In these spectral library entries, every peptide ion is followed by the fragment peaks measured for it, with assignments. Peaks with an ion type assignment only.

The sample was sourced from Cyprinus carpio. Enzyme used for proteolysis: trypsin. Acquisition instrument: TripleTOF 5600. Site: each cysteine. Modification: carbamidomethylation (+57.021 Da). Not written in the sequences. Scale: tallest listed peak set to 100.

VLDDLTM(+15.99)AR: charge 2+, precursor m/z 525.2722
175.117; 5% y1
185.164; 31% a2
213.160; 8% b2
328.184; 7% b3
344.143; 10% int LDD
443.215; 6% b4
494.239; 17% y4
607.330; 12% y5
658.350; 20% y6-CH4SO
722.353; 22% y6
773.379; 74% y7-CH4SO
819.362; 5% y7-H2O
837.383; 100% y7
886.472; 10% y8-CH4SO
950.466; 17% y8
Confidence: very likely, 90%